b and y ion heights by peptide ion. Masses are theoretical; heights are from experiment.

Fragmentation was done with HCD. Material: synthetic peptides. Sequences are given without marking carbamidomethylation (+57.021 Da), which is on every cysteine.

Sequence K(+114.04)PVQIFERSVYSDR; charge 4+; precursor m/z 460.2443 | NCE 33
{175.119, 0.330} y1+,{284.166, 0.050} b4++,{340.198, 0.170} b2+,{377.178, 0.130} y3+,
{439.266, 0.300} b3+,{441.725, 0.090} y7++,{506.246, 0.250} y8++,{532.611, 0.050} y13+++,
{540.241, 0.130} y4+,{567.325, 0.300} b4+,{579.781, 1.000} y9++,{600.330, 0.020} b9++,
{636.323, 0.590} y10++,{639.310, 0.030} y5+,{680.409, 0.060} b5+,{700.352, 0.230} y11++,
{726.342, 0.080} y6+,{749.886, 0.120} y12++,{798.412, 0.250} y13++

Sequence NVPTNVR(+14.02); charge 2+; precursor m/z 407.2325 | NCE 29
{189.135, 0.070} y1+,{214.119, 0.090} b2+,{288.203, 0.010} y2+,{300.677, 0.300} y5++,
{350.211, 0.010} y6++,{402.246, 0.060} y3+,{412.219, 0.030} b4+,{503.294, 0.160} y4+,
{600.346, 1.000} y5+

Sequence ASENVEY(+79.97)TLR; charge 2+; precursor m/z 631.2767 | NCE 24
{159.076, 0.090} b2+,{175.119, 0.080} y1+,{288.119, 0.040} b3+,{288.203, 0.050} y2+,
{389.251, 0.080} y3+,{402.162, 0.130} b4+,{430.699, 0.040} y6++,{487.721, 0.060} y7++,
{501.230, 0.230} b5+,{552.242, 0.190} y8++,{595.758, 0.140} y9++,{630.273, 0.030} b6+,
{632.280, 0.330} y4+,{761.323, 1.000} y5+,{860.391, 0.350} y6+,{873.303, 0.010} b7+,
{974.434, 0.370} y7+,{1103.477, 0.060} y8+

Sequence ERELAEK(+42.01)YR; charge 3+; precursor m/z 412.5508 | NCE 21
{175.119, 0.170} y1+,{254.648, 0.100} y3++,{264.642, 0.120} b4++,{300.161, 0.120} b5++,
{319.169, 0.120} y4++,{338.182, 0.590} y2+,{354.687, 0.130} y5++,{415.194, 0.240} b3+,
{449.735, 0.050} b7++,{508.288, 0.870} y3+,{528.278, 0.730} b4+,{599.315, 0.440} b5+,
{637.330, 1.000} y4+,{708.367, 0.190} y5+,{728.357, 0.040} b6+

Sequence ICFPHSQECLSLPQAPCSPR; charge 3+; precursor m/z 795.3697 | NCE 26
{175.119, 0.030} y1+,{274.122, 0.080} b2+,{308.647, 0.020} y5++,{421.190, 0.020} b3+,
{456.721, 0.660} y8++,{513.263, 0.030} y9++,{580.237, 0.130} b9++,{616.287, 0.260} y5+,
{680.295, 0.120} b11++,{687.324, 0.190} y6+,{815.383, 0.090} y7+,{912.436, 1.000} y8+,
{999.435, 0.070} b8+,{1025.520, 0.070} y9+,{1112.552, 0.080} y10+,{1159.466, 0.020} b9+,
{1272.550, 0.030} b10+,{1359.582, 0.070} b11+,{1472.666, 0.130} b12+

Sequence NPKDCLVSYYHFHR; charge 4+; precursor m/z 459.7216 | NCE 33
{175.119, 0.380} y1+,{212.103, 0.020} b2+,{298.656, 0.310} y4++,{308.131, 0.020} b5++,
{312.178, 0.200} y2+,{340.198, 0.020} b3+,{380.188, 0.270} y5++,{455.225, 0.120} b4+,
{459.246, 1.000} y3+,{461.720, 0.220} y6++,{505.236, 0.870} y7++,{542.261, 0.070} y12+++,
{554.770, 0.310} y8++,{574.612, 0.070} y13+++,{596.305, 0.540} y4+,{611.312, 0.020} y9++,
{615.255, 0.200} b5+,{728.340, 0.130} b6+,{748.841, 0.040} y11++,{759.369, 0.390} y5+,
{812.888, 0.030} y12++,{922.432, 0.090} y6+,{1009.464, 0.130} y7+,{1108.532, 0.030} y8+

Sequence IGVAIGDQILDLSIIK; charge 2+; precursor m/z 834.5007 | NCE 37
{147.113, 0.180} y1+,{171.113, 0.540} b2+,{260.197, 0.260} y2+,{270.181, 1.000} b3+,
{341.218, 0.730} b4+,{373.281, 0.120} y3+,{454.302, 0.040} b5+,{460.313, 0.380} y4+,
{573.397, 0.400} y5+,{688.424, 0.260} y6+,{754.409, 0.050} b8+,{801.508, 0.330} y7+,
{867.493, 0.020} b9+,{914.592, 0.130} y8+,{1042.651, 0.080} y9+,{1095.604, 0.010} b11+,
{1157.678, 0.060} y10+,{1214.699, 0.440} y11+,{1327.783, 0.110} y12+,{1398.820, 0.060} y13+,
{1554.910, 0.010} y15+

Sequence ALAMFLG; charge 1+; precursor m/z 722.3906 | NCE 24
{189.123, 0.020} y2+,{256.166, 0.100} b3+,{336.192, 0.060} y3+,{387.206, 0.180} b4+,
{467.232, 0.110} y4+,{534.274, 0.780} b5+,{538.269, 0.070} y5+,{647.359, 1.000} b6+

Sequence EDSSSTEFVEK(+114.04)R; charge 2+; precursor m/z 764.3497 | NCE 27
{175.119, 0.190} y1+,{245.077, 0.120} b2+,{332.109, 0.100} b3+,{417.257, 0.340} y2+,
{546.299, 0.650} y3+,{598.799, 0.070} y9++,{642.315, 0.180} y10++,{645.368, 0.460} y4+,
{699.828, 0.070} y11++,{736.263, 0.050} b7+,{792.436, 1.000} y5+,{883.332, 0.060} b8+,
{921.479, 0.710} y6+,{1022.527, 0.710} y7+,{1109.559, 0.510} y8+,{1196.591, 0.210} y9+,
{1283.623, 0.160} y10+

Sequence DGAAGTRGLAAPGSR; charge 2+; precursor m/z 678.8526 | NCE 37
{173.056, 0.107} b2+,{175.119, 0.214} y1+,{244.093, 0.190} b3+,{262.151, 0.012} y2+,
{315.130, 0.036} b4+,{319.172, 0.024} y3+,{372.151, 0.012} b5+,{400.206, 0.024} b9++,
{416.225, 0.190} y4+,{442.757, 0.012} y9++,{487.262, 0.083} y5+,{493.281, 0.012} y10++,
{521.791, 0.024} y11++,{557.310, 0.024} y12++,{558.299, 0.119} y6+,{592.828, 0.012} y13++,
{621.339, 1.000} y14++,{629.300, 0.036} b7+,{671.383, 0.048} y7+,{728.405, 0.214} y8+,
{799.406, 0.024} b9+,{870.443, 0.060} b10+,{941.480, 0.190} b11+,{1095.554, 0.024} b13+,
{1182.586, 0.024} b14+

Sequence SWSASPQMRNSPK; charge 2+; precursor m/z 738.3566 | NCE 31
{244.166, 0.370} y2+,{274.119, 0.630} b2+,{361.151, 0.140} b3+,{479.250, 0.230} y8++,
{519.220, 0.080} b5+,{522.766, 0.280} y9++,{558.285, 0.140} y10++,{601.342, 0.110} y5+,
{601.801, 0.440} y11++,{694.841, 0.080} y12++,{732.382, 0.100} y6+,{860.441, 0.060} y7+,
{957.493, 1.000} y8+,{1044.526, 0.410} y9+,{1115.563, 0.290} y10+,{1145.516, 0.070} b10+,
{1202.595, 0.640} y11+,{1232.548, 0.200} b11+

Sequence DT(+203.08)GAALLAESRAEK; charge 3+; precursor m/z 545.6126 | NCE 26
{147.113, 0.230} y1+,{276.155, 0.050} y2+,{347.193, 0.080} y3+,{503.294, 0.040} y4+,
{508.790, 0.120} y9++,{544.309, 0.250} y10++,{579.828, 0.040} y11++,{590.326, 0.250} y5+,
{608.338, 0.570} y12++,{719.368, 0.370} y6+,{790.405, 1.000} y7+,{903.489, 0.750} y8+,
{1016.573, 0.390} y9+,{1087.611, 0.260} y10+,{1215.669, 0.030} y12+